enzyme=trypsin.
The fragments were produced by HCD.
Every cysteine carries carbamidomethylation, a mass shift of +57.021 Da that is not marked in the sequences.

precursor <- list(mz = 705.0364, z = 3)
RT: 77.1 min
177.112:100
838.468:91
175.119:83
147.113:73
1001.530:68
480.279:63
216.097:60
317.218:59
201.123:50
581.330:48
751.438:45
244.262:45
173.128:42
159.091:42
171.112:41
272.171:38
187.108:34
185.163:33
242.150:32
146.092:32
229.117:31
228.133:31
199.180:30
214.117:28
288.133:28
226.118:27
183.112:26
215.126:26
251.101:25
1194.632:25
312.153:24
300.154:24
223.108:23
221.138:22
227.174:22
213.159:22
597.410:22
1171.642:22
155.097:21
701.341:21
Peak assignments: 147.113 is y1; 159.091 is immonium W; 228.133 is internal GVA; 242.150 is internal VAA; 312.153 is b3-H2O; 317.218 is y3; 480.279 is y4; 581.330 is y5; 751.438 is y7; 838.468 is y8; 1001.530 is y9; 1171.642 is y11
Interpretation: ESLQWGVAAGLYSGLTYGLK
Est. probability: 0.90
PTMs: none
Formula: C98H149N23O29
Calculated monoisotopic mass: 2112.0892 Da
Error: -0.8 ppm
Matched intensity: 38%